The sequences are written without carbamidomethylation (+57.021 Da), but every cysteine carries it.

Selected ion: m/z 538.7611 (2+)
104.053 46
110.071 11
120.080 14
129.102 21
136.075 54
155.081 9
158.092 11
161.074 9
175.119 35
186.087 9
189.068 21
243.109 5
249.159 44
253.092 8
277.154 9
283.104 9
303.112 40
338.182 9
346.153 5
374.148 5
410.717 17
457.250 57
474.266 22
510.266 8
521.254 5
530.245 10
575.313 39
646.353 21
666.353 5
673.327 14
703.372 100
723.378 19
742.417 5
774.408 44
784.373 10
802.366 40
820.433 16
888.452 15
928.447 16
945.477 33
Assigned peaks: 175.12 y1 +R, 474.27 y4 +GLE, 575.31 y5 +T, 646.35 y6 +A, 703.37 y7 +G, 774.41 y8 +A, 888.45 y9 +N, 945.48 y10 +G, 189.07 b2 +MG, 303.11 b3 +N, 374.15 b4 +A, 158.09 y1-NH3, 928.45 y10-NH3, 161.07 a2, 346.15 a4, 530.25 prec-NH3++, 186.09 internal NA, 243.11 internal GNA, 104.05 imm(M)
Suggested sequence: MGNAGATGLER
P(correct): 99%
Modified residues: none
Elemental formula: C42H73N15O16S
Cleavages seen: 8 of 10
Neutral mass: 1075.508 Da
Order not fixed by the main ion series: G8-E10

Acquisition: Sampled organism(s): Homo sapiens. Recorded for this sample: fraction: 06. Frag. method: HCD.